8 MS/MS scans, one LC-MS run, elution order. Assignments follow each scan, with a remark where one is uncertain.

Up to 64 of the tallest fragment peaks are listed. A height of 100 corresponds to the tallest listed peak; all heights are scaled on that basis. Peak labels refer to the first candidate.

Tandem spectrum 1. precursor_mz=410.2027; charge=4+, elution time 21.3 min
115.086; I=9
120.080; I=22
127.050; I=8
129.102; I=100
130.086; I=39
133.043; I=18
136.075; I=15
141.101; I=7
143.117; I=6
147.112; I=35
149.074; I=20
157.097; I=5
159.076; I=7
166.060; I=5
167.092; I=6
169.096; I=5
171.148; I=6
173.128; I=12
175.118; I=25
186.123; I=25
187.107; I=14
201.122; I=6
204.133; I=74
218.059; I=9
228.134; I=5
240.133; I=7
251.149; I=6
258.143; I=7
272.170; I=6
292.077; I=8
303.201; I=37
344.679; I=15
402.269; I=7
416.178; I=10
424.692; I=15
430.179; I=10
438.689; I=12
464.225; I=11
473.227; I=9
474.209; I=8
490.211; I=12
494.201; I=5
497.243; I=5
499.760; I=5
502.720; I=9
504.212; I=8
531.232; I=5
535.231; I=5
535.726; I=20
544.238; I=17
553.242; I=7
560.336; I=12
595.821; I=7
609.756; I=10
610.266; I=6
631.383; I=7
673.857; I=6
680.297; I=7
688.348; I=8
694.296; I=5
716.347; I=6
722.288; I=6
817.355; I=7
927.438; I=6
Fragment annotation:
147.112 y1
204.133 y2
303.201 y3
402.269 y4
560.336 y6
595.821 y11++
673.857 y13++
292.077 b2
504.212 b8++
129.102 y1-H2O
130.086 y1-NH3
186.123 y2-H2O
187.107 y2-NH3
609.756 b11-H2O++
240.133 int. GTV-H2O
258.143 int. GTV
133.043 Imm-C(cam)
Top candidate: MC(+57.02)GVDHIH(+57.02)AGTVVGK
Certainty: 35%
Also possible: MC(+57.02)GVDH(+57.02)IHAGTVVGK (25%); MC(+57.02)GVD(+57.02)HIHAGTVVGK (10%)
The fragments leave the site open.

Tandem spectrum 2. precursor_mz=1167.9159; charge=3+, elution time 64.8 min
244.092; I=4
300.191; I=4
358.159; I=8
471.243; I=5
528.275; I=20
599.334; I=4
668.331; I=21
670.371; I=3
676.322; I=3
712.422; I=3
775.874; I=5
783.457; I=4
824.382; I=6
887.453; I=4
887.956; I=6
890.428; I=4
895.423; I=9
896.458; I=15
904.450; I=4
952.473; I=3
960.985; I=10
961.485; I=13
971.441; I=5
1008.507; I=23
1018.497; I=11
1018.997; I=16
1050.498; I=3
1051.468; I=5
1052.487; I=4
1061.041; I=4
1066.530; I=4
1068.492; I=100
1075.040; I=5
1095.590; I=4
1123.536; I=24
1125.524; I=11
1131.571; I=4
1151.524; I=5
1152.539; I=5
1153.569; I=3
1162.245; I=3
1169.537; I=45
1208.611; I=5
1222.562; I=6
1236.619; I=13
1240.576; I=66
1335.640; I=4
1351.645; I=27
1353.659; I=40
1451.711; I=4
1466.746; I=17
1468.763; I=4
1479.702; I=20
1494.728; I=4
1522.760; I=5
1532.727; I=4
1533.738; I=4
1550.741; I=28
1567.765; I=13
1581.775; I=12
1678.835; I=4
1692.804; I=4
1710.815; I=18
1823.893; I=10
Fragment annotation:
668.331 y6
971.441 y9
1068.492 y10
1169.537 y11
1240.576 y12
1353.659 y13
1466.746 y14
1581.775 y15
1710.815 y16
1823.893 y17
300.191 b3
824.382 b7
895.423 b8
1008.507 b9
1123.536 b10
1236.619 b11
1351.645 b12
676.322 b12++
1479.702 b13
1550.741 b14
775.874 b14++
1678.835 b15
896.458 b16++
960.985 b17++
1018.497 b18++
1075.040 b19++
1131.571 b20++
1051.468 y10-NH3
1151.524 y11-H2O
1222.562 y12-H2O
1335.640 y13-H2O
1692.804 y16-H2O
1532.727 b14-H2O
887.453 b16-H2O++
887.956 b16-NH3++
952.473 b17-NH3++
1066.530 b19-NH3++
1208.611 b22-H2O++
1451.711 a13
1162.245 precursor-NH3+++
244.092 int. DQ
358.159 int. IED
471.243 int. IEDL
961.485 b17++ iso1
1018.997 b18++ iso1
1533.738 b14-H2O iso1
Top candidate: TVVTDH(+57.02)NAIDLDQAKIEDLLATPSTDTFSSAR
Certainty: 50%
Also possible: TVVTD(+57.02)HNAIDLDQAKIEDLLATPSTDTFSSAR (25%)
The fragments leave the site open.

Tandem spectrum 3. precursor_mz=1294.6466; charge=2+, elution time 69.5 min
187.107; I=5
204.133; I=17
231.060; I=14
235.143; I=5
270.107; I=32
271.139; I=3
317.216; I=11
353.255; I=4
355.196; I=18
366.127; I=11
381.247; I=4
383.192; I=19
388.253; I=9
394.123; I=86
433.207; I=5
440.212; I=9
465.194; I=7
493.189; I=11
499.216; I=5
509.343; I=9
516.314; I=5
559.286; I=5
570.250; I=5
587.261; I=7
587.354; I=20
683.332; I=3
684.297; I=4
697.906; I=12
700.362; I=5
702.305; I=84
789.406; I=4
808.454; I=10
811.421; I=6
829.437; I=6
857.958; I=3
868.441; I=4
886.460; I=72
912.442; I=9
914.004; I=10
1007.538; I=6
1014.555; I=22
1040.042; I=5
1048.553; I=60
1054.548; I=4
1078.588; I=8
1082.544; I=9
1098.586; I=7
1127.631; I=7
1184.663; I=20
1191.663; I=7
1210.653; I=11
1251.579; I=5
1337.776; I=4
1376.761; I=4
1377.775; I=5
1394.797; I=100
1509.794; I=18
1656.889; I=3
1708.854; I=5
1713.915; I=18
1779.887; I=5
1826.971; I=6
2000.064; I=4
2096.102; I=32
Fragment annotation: no ion series assigned
Top candidate: unidentified

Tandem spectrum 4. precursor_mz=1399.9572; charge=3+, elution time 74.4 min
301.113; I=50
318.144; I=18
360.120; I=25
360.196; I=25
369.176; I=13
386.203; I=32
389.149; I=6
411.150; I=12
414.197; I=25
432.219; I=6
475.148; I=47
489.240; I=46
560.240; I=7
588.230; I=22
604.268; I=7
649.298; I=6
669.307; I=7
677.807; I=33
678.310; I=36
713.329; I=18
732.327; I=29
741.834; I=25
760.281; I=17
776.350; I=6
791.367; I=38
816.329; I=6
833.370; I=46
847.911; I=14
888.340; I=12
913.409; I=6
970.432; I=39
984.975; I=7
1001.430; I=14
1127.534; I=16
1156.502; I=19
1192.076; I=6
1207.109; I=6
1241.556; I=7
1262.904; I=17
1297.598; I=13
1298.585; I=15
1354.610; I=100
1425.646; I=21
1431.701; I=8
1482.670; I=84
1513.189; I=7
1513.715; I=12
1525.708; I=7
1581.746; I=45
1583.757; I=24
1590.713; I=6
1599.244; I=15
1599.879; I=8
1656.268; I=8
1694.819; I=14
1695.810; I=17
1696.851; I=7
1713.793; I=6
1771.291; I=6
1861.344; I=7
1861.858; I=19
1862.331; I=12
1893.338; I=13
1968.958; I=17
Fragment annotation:
432.219 y3
604.268 y4
732.327 y6
833.370 y7
970.432 y8
1156.502 y9
1354.610 y11
677.807 y11++
1425.646 y12
713.329 y12++
1482.670 y13
741.834 y13++
1581.746 y14
791.367 y14++
1694.819 y15
847.911 y15++
1513.189 y27++
1599.244 y29++
301.113 b4
414.197 b5
888.340 b9
1001.430 b10
669.307 y11-NH3++
1590.713 y29-NH3++
386.203 a5
360.120 int. PM(+15.99)D
389.149 int. LDC(+57.02)
475.148 int. PM(+15.99)DD
588.230 int. PM(+15.99)DDI
678.310 y11++ iso1
1695.810 y15 iso1
Top candidate: AGGDLPM(+15.99)DDIGDATNEEVEGLDC(+57.02)LIVGAPTWHTGAD(+57.02)EQR
Certainty: 15%
Also possible: AGGDLPM(+15.99)DDIGDATNEEVEGLDC(+57.02)LIVGAPTWHTGADE(+57.02)QR (15%)
The fragments leave the site open.

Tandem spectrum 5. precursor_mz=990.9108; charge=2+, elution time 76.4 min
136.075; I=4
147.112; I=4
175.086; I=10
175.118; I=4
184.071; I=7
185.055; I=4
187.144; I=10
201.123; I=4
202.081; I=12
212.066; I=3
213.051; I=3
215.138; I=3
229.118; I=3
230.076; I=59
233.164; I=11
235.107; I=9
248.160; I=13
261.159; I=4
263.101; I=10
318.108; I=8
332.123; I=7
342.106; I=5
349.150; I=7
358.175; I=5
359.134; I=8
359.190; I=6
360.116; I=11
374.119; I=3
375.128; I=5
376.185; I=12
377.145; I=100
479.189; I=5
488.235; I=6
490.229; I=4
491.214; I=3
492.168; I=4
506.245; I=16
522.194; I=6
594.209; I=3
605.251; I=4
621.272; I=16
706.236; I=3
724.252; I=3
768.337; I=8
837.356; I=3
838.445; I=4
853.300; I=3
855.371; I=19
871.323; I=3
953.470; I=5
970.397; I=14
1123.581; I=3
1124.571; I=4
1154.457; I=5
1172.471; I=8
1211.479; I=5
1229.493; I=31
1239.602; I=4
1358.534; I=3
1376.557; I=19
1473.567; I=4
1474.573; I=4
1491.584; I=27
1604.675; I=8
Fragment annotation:
147.112 y1
248.160 y2
506.245 y4
621.272 y5
768.337 y6
855.371 y7
970.397 y8
1172.471 y9
1229.493 y10
1376.557 y11
1491.584 y12
1604.675 y13
230.076 b2
377.145 b3
490.229 b4
605.251 b5
359.190 y3-H2O
488.235 y4-H2O
837.356 y7-H2O
1154.457 y9-H2O
1211.479 y10-H2O
1473.567 y12-H2O
1474.573 y12-NH3
212.066 b2-H2O
213.051 b2-NH3
359.134 b3-H2O
360.116 b3-NH3
202.081 a2
349.150 a3
201.123 int. ID-CO
229.118 int. ID
233.164 int. FI-CO
235.107 int. SF
261.159 int. FI
263.101 int. DF
318.108 int. W(+15.99)D
374.119 int. DEE
375.128 int. GW(+15.99)D
376.185 int. DFI
491.214 int. DFID
522.194 int. DFGW(+15.99)
Top candidate: NDFIDFGW(+15.99)DSFDEETK
Certainty: 90%
Also possible: -
Mods: oxidation on W8

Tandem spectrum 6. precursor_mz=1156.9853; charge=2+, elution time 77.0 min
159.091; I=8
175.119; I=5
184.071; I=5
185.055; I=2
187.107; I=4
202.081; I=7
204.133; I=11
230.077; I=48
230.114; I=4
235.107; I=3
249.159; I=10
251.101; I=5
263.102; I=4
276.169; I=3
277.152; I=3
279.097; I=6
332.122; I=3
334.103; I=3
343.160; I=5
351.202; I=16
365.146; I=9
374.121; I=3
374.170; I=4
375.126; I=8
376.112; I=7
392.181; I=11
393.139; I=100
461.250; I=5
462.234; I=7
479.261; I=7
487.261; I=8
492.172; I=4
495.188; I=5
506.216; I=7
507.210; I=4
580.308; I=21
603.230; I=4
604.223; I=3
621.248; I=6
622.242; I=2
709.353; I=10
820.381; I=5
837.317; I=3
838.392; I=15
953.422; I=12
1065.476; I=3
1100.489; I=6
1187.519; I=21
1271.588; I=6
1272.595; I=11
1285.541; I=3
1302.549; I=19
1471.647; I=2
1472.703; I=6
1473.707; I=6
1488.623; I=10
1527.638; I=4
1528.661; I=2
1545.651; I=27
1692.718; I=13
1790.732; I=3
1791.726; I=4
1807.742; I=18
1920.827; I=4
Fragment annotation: no ion series assigned
Top candidate: unassigned

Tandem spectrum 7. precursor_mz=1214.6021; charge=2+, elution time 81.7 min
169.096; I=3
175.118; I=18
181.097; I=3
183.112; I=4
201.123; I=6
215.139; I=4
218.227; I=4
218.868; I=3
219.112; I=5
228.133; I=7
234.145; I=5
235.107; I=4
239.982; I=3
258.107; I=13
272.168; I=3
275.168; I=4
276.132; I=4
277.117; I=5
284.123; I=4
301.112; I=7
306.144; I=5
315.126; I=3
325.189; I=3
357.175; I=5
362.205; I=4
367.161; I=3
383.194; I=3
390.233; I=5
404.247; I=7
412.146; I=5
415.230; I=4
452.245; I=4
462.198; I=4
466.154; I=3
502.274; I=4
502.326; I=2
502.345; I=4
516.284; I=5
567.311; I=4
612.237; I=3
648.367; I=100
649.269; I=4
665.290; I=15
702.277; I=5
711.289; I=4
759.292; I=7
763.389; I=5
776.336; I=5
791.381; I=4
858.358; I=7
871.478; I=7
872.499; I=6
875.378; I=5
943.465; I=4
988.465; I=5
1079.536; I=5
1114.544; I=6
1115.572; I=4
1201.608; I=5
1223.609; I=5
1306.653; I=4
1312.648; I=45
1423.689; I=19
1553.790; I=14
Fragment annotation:
234.145 y2
404.247 y4
648.367 y6
763.389 y7
1114.544 y10
1312.648 y12
1553.790 y14
219.112 b2
462.198 b4
776.336 b7
875.378 b8
988.465 b9
1423.689 y13-NH3
702.277 b6-NH3
759.292 b7-NH3
858.358 b8-NH3
183.112 int. LS-H2O
201.123 int. LS
228.133 int. AGV
258.107 int. E(+57.02)A
277.117 int. FE
301.112 int. NE(+57.02)
306.144 int. TGF
315.126 int. E(+57.02)AG
415.230 int. PFGL
665.290 int. PTGFFD
Top candidate: AFENE(+57.02)AGVIQPTGFFDPFGLSK
Certainty: 30%
Also possible: (+57.02)-AFENEAGVIQPTGFFDPFGLSK (5%)
The fragments leave the site open.

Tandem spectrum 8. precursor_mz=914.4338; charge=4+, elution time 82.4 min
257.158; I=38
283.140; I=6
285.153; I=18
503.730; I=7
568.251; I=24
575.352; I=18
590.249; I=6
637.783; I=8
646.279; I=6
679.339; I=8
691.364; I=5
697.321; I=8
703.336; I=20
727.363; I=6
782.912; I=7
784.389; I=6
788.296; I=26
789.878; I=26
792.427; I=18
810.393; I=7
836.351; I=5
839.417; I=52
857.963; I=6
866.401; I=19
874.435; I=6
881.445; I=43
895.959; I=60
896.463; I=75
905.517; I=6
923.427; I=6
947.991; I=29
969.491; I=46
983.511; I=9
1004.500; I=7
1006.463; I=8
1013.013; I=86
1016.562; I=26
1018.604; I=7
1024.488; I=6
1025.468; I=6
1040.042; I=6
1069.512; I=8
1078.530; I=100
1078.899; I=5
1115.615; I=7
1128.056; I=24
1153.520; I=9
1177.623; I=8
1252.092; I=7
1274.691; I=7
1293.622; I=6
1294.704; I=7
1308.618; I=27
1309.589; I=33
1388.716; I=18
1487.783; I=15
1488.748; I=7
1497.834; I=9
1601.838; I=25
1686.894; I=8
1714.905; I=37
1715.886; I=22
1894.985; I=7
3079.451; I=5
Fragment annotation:
727.363 y5
784.389 y6
881.445 y7
1308.618 y11
789.878 y13++
839.417 y14++
895.959 y15++
969.491 y16++
1013.013 y17++
1078.530 y18++
1128.056 y19++
703.336 b7
866.401 b8
923.427 b9
1024.488 b10
1153.520 b11
1004.500 y17-NH3++
1069.512 y18-H2O++
1006.463 b10-H2O
896.463 y15++ iso1
Top candidate: IN(+0.98)AFNAAYGTESC(+57.02)VMSFIVNRPSNEPGFYLER
Certainty: 60%
Also possible: INAFN(+0.98)AAYGTESC(+57.02)VMSFIVNRPSNEPGFYLER (35%)
The fragments leave the site open.

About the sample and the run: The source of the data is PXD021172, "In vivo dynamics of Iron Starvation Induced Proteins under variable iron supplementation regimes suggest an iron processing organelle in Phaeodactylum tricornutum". The sample was obtained from Phaeodactylum tricornutum. Sample conditions: material: cells. Digestion: trypsin. MS instrument: Q Exactive Plus.